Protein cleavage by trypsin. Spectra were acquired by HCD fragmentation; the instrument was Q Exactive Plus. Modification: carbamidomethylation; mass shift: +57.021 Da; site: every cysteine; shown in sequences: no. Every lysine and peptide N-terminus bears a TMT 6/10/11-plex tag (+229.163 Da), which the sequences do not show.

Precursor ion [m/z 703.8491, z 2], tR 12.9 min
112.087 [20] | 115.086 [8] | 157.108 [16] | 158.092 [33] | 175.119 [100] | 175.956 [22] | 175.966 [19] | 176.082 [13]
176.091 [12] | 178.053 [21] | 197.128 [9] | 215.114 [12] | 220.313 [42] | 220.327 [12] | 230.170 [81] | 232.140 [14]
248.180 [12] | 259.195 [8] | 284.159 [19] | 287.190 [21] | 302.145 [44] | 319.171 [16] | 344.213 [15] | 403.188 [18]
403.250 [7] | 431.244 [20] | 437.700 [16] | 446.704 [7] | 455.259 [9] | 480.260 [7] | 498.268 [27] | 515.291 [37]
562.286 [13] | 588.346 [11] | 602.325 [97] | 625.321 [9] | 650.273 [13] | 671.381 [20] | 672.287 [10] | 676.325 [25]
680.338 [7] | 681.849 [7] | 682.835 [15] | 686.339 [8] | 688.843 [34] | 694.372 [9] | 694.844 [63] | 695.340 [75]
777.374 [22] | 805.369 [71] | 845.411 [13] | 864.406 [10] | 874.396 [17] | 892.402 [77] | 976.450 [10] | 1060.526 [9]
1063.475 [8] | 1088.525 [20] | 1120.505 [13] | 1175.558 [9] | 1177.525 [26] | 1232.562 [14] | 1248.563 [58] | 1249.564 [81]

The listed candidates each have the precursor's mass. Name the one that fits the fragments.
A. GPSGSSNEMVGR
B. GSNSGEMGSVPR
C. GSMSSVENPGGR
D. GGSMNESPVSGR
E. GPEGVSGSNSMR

Candidate D.

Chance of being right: 0.99
Labelled peaks: [(112.087, "imm(R-NH3)"), (157.108, "y1-H2O"), (158.092, "y1-NH3"), (175.119, "y1"), (197.128, "int(PV)"), (215.114, "y2-NH3"), (230.170, "intact tag"), (232.140, "y2"), (259.195, "a1"), (284.159, "int(SPV)"), (287.190, "b1"), (302.145, "y3-NH3"), (319.171, "y3"), (344.213, "b2"), (403.250, "a3"), (431.244, "b3"), (498.268, "y5-NH3"), (515.291, "y5"), (562.286, "b4"), (602.325, "y6"), (676.325, "b5"), (694.844, "parent-H2O^2"), (695.340, "parent-NH3^2"), (777.374, "a6"), (805.369, "b6"), (845.411, "y8"), (864.406, "a7"), (874.396, "b7-H2O"), (892.402, "b7"), (976.450, "y9"), (1060.526, "a9"), (1063.475, "y10"), (1088.525, "b9"), (1120.505, "y11"), (1175.558, "b10"), (1232.562, "b11")]